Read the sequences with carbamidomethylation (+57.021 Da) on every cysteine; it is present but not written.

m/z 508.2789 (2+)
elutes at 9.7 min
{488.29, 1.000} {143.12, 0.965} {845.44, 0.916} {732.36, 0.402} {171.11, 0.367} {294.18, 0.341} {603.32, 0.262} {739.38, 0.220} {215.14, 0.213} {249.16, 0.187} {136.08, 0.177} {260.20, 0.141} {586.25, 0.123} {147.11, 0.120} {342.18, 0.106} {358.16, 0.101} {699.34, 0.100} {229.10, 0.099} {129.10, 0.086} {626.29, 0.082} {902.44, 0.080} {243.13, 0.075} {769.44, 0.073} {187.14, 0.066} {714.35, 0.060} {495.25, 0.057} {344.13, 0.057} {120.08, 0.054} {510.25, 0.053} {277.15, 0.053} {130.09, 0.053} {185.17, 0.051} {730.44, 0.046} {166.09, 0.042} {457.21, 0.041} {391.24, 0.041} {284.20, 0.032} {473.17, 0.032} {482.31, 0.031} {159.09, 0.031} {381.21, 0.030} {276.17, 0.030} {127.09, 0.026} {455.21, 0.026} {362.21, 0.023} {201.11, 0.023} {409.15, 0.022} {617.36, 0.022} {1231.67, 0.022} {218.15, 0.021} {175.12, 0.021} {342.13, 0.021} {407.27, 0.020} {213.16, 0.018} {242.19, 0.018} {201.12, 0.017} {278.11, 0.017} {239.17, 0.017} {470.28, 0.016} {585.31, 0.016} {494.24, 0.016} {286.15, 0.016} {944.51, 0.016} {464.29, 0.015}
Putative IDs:
* AVLEDPMLK (99%)
Modifications: none
Formula: C45H78N10O14S
Precursor mass error: +1.3 ppm
Explained intensity: 72%
Bond coverage: 8 of 8
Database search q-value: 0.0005
Neutral mass: 1014.543 Da
Order not shown by the fragments: none
Ions assigned:
y1-H2O: 129.10
y1-NH3: 130.09
a2: 143.12
y1: 147.11
b2: 171.11
int(VL-CO): 185.17
int(PM-CO): 201.11
int(VL): 213.16
int(LE-CO): 215.14
int(PM): 229.10
y2-H2O: 242.19
int(LE): 243.13
y2: 260.20
b3: 284.20
int(EDP): 342.13
int(PML): 342.18
int(DPM): 344.13
int(LED): 358.16
y3: 391.24
int(LEDP): 455.21
y4-H2O: 470.28
int(EDPM): 473.17
y4: 488.29
b5-H2O: 510.25
y5-H2O: 585.31
y5: 603.32
y6-H2O: 714.35
y6: 732.36
y7: 845.44
y8: 944.51

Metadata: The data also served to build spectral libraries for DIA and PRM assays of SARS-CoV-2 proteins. Cleaved with trypsin. Spectra were acquired on Orbitrap Fusion Lumos.